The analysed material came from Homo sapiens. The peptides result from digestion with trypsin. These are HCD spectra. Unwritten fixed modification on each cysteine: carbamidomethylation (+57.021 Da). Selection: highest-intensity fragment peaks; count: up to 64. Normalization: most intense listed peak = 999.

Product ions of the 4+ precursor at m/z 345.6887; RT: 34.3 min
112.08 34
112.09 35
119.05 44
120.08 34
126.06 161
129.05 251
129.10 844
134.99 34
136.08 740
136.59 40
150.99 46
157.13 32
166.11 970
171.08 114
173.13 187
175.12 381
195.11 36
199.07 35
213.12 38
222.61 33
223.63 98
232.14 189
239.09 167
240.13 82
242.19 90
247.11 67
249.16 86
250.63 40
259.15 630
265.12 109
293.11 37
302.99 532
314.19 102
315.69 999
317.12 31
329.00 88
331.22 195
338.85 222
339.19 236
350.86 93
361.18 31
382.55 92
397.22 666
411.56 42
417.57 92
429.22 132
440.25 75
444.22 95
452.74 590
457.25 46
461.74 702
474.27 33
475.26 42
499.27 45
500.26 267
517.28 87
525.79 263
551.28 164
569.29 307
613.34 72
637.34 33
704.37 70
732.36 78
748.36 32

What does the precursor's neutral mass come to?
Computed: 1378.726 Da. Method: (m/z − 1.00728) × 4.

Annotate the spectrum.
175.12 y1, 331.22 y2, 166.11 y2 2+, 223.63 y3 2+, 517.28 y4, 259.15 y4 2+, 315.69 y5 2+, 397.22 y6 2+, 461.74 y7 2+, 525.79 y8 2+, 350.86 y8 3+, 417.57 y10 3+, 314.19 y2-NH3, 429.22 y3-NH3, 499.27 y4-H2O, 500.26 y4-NH3, 250.63 y4-NH3 2+, 613.34 y5-NH3, 452.74 y7-H2O 2+, 199.07 b2-H2O, 440.25 b4-H2O, 569.29 b5-H2O, 732.36 b6-H2O, 242.19 internal LK, 265.12 internal EY-CO, 293.11 internal EY, 112.09 imm. R-NH3, 136.08 imm. Y

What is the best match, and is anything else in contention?
* ESLKEYLADRR 99%

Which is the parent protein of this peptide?
LON peptidase N-terminal domain and RING finger protein 1 (LONRF1, Q17RB8), residues 518 to 528.